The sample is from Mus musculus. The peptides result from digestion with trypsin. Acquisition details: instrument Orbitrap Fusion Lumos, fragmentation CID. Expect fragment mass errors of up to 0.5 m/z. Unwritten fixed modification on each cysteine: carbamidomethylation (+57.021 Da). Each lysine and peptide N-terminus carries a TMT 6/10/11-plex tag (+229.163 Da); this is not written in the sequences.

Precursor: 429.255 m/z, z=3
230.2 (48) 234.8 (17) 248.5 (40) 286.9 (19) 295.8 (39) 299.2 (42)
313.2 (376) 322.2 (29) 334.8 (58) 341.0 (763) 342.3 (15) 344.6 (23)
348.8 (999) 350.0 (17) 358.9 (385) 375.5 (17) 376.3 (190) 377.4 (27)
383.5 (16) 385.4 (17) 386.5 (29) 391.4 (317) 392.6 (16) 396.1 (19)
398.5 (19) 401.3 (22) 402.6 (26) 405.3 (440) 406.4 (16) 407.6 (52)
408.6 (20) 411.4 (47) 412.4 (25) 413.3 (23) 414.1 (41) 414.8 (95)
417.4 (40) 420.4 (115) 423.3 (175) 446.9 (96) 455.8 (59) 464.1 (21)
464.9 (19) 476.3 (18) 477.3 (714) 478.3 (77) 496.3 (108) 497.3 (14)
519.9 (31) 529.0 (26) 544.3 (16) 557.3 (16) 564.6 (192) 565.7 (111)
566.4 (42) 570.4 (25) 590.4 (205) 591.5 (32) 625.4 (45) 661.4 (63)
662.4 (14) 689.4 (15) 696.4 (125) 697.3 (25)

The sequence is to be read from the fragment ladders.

Precursor m/z 429.255, charge 3+, neutral mass 1284.743 Da.

y series, C-terminal end first, starting from the mass of water plus a proton (19.018):
y1 376.3: +357.3 = K(+229.16)
y2 477.3: +101.0 = T
y3 590.4: +113.1 = L/I
y4 661.4: +71.0 = A
From the last y ion to the whole peptide (MH+): 624.4 = a gap that this step does not resolve

b-ion ladder, read starting at the N-terminus, from a single proton (1.007):
b2 496.3: +495.3 = a gap, perhaps E + H, after taking off the terminal +229.16
b3 625.4: +129.1 = E
b4 696.4: +71.0 = A
Mass difference, last b ion to MH+ minus H2O: 571.3 = a gap that this step does not resolve

That gives [495.3]EALTK; these steps do not settle the rest. L is written for L/I.

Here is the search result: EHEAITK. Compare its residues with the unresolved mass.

495.3 = [+229.1629]-EH (calculated 495.264)
The whole peptide comes to 1284.744 Da, against 1284.743 measured.

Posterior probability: 0.99
Ions assigned: {"b3^2": 313.2, "b4^2": 348.8, "y1": 376.3, "y1+i": 377.4, "b5^2": 405.3, "prec-H2O^3": 423.3, "b6-H2O^2": 446.9, "y2": 477.3, "b2": 496.3, "b2+i": 497.3, "y3": 590.4, "y3+i": 591.5, "b3": 625.4, "y4": 661.4, "y4+i": 662.4, "b4": 696.4, "b4+i": 697.3}